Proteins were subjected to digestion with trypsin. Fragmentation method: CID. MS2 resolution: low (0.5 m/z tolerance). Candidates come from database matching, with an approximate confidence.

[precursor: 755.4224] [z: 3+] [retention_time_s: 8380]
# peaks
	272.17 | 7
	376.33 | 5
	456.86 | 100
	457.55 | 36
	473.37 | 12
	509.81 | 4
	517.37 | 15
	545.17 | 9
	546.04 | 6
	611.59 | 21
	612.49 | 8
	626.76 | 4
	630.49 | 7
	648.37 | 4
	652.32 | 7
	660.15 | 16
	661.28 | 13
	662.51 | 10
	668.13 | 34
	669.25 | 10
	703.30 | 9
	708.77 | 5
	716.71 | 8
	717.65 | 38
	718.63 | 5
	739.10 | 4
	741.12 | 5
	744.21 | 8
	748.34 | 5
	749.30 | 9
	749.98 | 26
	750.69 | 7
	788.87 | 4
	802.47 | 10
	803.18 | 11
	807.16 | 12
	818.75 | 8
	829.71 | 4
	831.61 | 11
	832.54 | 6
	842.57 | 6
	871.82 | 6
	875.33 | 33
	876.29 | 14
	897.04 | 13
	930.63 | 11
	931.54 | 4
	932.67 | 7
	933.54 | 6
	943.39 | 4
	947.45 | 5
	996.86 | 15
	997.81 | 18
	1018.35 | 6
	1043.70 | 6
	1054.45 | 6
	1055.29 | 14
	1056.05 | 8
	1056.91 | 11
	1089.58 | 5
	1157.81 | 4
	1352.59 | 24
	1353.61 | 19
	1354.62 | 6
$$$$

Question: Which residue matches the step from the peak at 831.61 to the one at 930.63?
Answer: The gap equals 99.02 and corresponds to valine (V), which has a residue mass of 99.07.

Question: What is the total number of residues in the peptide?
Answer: 18 residues long.

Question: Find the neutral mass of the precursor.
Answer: The calculation (m/z − 1.00728) × 3 returns 2263.245 Da.

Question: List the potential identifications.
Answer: (+229.16)-LGEIAEQHNLVAVFLEPR
ID confidence: 98%
Not ruled out: none found

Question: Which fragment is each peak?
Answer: 717.65 [b11++] | 668.13 [b10++] | 611.59 [b9++] | 831.61 [y7] | 930.63 [y8] | 802.47 [b13++] | 744.21 [b12-H2O++] | 272.17 [y2] | 932.67 [b15++] | 832.54 [y7 isotope] | 842.57 [b6] | 1043.70 [y9] | 1089.58 [b8-H2O] | 931.54 [y8 isotope] | 1157.81 [y10]

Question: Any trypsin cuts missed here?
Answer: No, none.

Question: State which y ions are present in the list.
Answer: y2, y7, y8, y9 and y10.

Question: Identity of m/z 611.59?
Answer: m/z 611.59 is b9++: the first 9 residues (LGEIAEQHN), charge 2+.

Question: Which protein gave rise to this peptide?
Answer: 2',3'-cyclic-nucleotide 3'-phosphodiesterase (cnp, A0A671XM69), residues 450 to 467.